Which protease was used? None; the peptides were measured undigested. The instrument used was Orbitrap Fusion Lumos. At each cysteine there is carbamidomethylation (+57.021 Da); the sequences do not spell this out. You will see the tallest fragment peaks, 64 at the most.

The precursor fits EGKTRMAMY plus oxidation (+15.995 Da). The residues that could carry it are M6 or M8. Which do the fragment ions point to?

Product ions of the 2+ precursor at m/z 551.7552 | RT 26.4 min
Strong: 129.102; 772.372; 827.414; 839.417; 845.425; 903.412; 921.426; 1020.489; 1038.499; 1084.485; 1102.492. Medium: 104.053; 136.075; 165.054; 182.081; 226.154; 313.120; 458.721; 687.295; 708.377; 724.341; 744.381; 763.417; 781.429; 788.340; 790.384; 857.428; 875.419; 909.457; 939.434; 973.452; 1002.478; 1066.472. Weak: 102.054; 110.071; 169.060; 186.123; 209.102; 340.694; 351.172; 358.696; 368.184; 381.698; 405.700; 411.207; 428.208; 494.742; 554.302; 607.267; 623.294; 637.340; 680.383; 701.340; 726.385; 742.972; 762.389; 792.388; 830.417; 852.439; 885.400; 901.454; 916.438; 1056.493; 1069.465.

Answer: M6 (EGKTRM(ox)AMY). M6 accounts for y(2) at 313.120 and b(7) at 790.384, which M8 cannot do.

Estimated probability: 99%
Assigned peaks: 102.054 is a(1), 104.053 is imm(M), 136.075 is imm(Y), 169.060 is b(2)-18, 182.081 is y(1), 313.120 is y(2), 351.172 is b(6)-18(2+), 458.721 is y(7)(2+), 554.302 is b(5)-18, 623.294 is y(5)-64, 687.295 is y(5), 701.340 is b(6)-18, 724.341 is y(6)-64, 726.385 is b(7)-64, 762.389 is a(7), 772.372 is b(7)-18, 788.340 is y(6), 790.384 is b(7), 852.439 is y(7)-64, 857.428 is b(8)-64, 903.412 is b(8)-18, 909.457 is y(8)-64, 916.438 is y(7), 921.426 is b(8), 973.452 is y(8), 1102.492 is prec